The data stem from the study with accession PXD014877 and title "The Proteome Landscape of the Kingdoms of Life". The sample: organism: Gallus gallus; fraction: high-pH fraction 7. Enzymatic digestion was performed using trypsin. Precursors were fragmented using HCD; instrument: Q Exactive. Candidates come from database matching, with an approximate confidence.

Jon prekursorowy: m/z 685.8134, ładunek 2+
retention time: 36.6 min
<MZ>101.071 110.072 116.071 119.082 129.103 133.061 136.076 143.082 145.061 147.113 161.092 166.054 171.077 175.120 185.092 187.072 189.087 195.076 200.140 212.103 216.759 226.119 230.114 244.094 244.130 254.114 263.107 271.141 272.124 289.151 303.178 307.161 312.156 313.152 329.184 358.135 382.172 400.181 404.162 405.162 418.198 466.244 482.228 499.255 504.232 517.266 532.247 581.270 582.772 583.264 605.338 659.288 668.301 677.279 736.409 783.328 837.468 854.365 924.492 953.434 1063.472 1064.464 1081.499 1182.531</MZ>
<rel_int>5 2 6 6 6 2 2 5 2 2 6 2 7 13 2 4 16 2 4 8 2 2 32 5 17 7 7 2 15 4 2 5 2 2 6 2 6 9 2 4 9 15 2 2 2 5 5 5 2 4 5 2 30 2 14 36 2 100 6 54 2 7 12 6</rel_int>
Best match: STTQVADSDYQR (prob. 0.99)
Error: +0.9 ppm
Explained intensity: 74%
Bond coverage: 10 of 11
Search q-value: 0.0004
Neutral mass: 1369.612 Da
Order taken from the database: S1-T2
Labelled peaks:
immonium Q	101.071
immonium Y	136.076
a2	161.092
b2-H2O	171.077
y1	175.120
int. AD	187.072
b2	189.087
int. TQ-H2O	212.103
int. TQ	230.114
b3-H2O	272.124
y2	303.178
int. TQV	329.184
b4-H2O	400.181
b4	418.198
y3	466.244
b5-H2O	499.255
b5	517.266
y9-H2O 2+	532.247
y4	581.270
y10-H2O 2+	582.772
y10-NH3 2+	583.264
y5	668.301
y6	783.328
y7	854.365
y8	953.434
y9-H2O	1063.472
y9-NH3	1064.464
y9	1081.499
y10	1182.531